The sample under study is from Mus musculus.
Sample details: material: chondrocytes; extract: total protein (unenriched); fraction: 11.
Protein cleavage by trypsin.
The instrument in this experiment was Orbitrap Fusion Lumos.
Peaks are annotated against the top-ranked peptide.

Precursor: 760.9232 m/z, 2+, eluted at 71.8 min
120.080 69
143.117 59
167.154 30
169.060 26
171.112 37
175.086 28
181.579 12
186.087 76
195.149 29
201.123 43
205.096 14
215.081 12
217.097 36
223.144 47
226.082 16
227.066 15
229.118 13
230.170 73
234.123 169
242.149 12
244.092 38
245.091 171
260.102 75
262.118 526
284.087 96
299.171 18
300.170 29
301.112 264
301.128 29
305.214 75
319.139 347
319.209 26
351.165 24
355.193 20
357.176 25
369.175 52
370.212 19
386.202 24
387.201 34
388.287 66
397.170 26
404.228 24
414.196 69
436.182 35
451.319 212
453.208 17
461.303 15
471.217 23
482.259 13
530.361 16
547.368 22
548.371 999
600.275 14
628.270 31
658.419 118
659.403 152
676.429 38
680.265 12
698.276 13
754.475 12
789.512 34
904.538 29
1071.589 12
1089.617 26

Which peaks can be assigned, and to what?
y1 451.319 | y2 548.371 | y3 676.429 | y4 789.512 | y5 904.538 | y7 1089.617 | b2 262.118 | b3 319.139 | y2-H2O 530.361 | y3-H2O 658.419 | y3-NH3 659.403 | b2-NH3 245.091 | b3-H2O 301.128 | b6-NH3 600.275 | a2 234.123 | GI-CO internal 143.117 | GI internal 171.112 | GQ internal 186.087 | DI-CO internal 201.123 | FG internal 205.096 | DI internal 229.118 | IQ internal 242.149 | QD internal 244.092 | IGQ internal 299.171 | GQD internal 301.112 | QDI internal 357.176 | IGQD internal 414.196 | F immonium 120.080 | whole tag 305.214

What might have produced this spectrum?
  NFGIGQDIQPK[TMTpro] (confidence 99%)

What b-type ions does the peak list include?
b2 and b3.

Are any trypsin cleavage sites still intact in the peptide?
None.